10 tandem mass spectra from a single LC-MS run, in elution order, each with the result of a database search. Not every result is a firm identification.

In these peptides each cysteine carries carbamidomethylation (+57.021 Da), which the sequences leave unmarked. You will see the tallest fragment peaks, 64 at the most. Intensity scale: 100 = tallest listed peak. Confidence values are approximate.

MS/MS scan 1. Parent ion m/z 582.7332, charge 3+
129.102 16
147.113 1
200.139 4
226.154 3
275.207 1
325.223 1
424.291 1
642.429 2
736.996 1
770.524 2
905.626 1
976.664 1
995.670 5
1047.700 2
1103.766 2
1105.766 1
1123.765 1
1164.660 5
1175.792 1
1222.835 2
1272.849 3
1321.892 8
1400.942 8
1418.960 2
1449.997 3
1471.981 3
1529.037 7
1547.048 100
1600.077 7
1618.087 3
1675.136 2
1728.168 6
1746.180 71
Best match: none found

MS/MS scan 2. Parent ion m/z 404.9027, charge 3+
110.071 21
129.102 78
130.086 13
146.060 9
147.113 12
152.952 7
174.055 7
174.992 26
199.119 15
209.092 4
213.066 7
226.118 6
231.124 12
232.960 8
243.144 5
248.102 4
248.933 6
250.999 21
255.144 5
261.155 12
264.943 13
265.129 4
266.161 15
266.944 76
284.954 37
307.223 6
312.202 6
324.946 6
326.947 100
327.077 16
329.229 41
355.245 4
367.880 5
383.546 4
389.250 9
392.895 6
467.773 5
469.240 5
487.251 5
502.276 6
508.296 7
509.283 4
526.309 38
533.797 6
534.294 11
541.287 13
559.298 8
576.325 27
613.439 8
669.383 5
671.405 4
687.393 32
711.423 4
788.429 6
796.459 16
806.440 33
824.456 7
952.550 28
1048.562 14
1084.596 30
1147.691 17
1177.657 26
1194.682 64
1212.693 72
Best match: unassigned

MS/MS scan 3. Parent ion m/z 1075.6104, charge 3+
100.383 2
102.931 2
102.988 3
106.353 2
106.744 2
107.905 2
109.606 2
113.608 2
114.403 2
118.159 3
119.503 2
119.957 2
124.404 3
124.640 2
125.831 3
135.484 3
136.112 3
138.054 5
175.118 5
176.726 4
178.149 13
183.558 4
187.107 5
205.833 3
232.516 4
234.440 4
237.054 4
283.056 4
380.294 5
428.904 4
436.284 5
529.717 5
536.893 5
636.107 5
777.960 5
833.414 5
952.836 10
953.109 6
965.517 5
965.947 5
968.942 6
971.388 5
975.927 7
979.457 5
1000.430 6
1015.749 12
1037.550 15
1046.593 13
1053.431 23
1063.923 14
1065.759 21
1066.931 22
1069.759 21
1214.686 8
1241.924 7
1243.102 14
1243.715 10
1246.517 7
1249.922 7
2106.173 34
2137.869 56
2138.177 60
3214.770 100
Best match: not identified

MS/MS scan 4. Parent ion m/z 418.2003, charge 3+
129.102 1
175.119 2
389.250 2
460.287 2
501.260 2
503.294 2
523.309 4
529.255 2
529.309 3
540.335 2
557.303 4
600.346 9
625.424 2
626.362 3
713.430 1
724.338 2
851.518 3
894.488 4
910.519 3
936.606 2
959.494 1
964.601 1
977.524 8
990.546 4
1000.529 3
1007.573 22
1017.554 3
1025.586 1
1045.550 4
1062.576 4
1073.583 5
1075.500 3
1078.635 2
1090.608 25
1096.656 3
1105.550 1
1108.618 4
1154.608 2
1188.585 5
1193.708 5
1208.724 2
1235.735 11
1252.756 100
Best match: unknown
Several fragments fit a peptide of similar m/z: RLRNLPTINR/3 at m/z 418.26, with y1 175.119, y4 503.294, b4 540.335, y5 600.346, y6 713.430, b7 851.518, b8 964.601, y9 1096.656

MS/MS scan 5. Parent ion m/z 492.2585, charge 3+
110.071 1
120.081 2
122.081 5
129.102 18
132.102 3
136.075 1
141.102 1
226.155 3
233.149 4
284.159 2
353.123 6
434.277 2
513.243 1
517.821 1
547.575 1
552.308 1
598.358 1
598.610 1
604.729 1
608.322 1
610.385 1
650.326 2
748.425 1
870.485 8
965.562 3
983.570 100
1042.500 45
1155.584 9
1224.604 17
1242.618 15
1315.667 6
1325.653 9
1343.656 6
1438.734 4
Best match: none found

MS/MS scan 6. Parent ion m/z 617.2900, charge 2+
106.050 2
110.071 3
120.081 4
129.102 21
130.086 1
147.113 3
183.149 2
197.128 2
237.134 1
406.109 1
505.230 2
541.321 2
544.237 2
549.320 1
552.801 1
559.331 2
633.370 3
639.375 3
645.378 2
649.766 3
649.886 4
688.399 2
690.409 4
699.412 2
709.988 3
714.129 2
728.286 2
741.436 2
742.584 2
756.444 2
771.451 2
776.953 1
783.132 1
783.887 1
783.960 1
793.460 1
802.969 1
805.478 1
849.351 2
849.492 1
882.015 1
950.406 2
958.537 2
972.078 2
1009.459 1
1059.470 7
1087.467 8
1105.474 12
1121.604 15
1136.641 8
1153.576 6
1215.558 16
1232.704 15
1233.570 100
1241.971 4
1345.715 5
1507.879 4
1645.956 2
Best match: no confident match

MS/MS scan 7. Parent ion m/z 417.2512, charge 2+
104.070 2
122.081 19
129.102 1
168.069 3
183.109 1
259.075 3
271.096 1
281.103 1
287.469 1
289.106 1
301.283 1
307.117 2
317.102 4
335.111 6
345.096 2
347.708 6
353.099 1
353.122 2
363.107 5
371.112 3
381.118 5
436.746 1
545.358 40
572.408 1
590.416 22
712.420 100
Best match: no peptide assigned

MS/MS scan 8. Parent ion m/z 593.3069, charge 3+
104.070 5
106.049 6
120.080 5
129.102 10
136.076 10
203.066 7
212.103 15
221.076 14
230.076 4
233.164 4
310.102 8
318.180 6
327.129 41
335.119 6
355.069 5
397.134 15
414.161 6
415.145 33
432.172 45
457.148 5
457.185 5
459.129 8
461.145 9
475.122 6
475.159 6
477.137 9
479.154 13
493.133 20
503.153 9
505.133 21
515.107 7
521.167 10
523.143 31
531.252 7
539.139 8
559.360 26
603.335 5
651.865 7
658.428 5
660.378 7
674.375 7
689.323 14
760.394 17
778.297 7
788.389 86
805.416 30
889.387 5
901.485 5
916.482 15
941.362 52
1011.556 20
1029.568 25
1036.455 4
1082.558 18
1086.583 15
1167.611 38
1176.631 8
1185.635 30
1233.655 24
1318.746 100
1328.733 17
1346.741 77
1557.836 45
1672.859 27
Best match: SSREAGTVKLFGLPNDS
Certainty: almost certain
Alternative assignments: none in contention
Theoretical neutral mass: 1776.9006 Da; Intensity explained: 58%
Peak labels:
* 106.049 = y1
* 221.076 = y2
* 335.119 = y3
* 432.172 = y4
* 531.252 = b5
* 689.323 = b7
* 788.389 = b8
* 916.482 = b9
* 1029.568 = b10
* 1176.631 = b11
* 1233.655 = b12
* 1346.741 = b13
* 1557.836 = b15
* 1672.859 = b16
* 203.066 = y2-H2O
* 414.161 = y4-H2O
* 415.145 = y4-NH3
* 1011.556 = b10-H2O
* 1328.733 = b13-H2O
* 760.394 = a8
* 1318.746 = a13
* 212.103 = internal PN
* 230.076 = internal ND
* 318.180 = internal LFG
* 327.129 = internal PND
* 120.080 = F immonium

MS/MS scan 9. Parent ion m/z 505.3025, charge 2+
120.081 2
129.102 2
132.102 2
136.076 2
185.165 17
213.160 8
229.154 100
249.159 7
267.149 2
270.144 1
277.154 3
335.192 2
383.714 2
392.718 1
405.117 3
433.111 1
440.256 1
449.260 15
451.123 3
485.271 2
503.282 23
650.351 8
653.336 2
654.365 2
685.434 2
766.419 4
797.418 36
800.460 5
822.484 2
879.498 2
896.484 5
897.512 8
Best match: unknown

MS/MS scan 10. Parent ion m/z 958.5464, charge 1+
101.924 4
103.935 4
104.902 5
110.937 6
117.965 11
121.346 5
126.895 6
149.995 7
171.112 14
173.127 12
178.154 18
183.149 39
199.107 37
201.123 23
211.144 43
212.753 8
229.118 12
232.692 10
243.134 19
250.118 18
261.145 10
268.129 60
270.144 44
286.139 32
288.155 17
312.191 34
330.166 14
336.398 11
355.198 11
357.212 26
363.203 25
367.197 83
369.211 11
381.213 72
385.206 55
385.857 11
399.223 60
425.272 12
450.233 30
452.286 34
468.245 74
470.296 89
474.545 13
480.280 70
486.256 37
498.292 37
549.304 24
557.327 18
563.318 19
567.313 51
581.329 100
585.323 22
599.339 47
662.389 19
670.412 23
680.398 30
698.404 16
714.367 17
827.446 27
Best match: LPTSVTVEI
Certainty: highly likely
Alternative assignments: none in contention
Theoretical neutral mass: 957.5383 Da; Intensity explained: 59%
Peak labels:
* 261.145 = y2
* 211.144 = b2
* 312.191 = b3
* 399.223 = b4
* 498.292 = b5
* 599.339 = b6
* 698.404 = b7
* 827.446 = b8
* 243.134 = y2-H2O
* 381.213 = b4-H2O
* 480.280 = b5-H2O
* 581.329 = b6-H2O
* 680.398 = b7-H2O
* 183.149 = a2
* 470.296 = a5
* 670.412 = a7
* 268.129 = internal PTS-H2O
* 270.144 = internal TSV-H2O
* 286.139 = internal PTS
* 288.155 = internal TSV
* 330.166 = internal TVE
* 385.206 = internal PTSV
* 486.256 = internal PTSVT
* 585.323 = internal PTSVTV

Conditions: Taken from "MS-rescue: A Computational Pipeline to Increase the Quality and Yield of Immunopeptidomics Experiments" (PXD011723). Sample species: Homo sapiens. Protease: none. Which instrument? Orbitrap Fusion Lumos.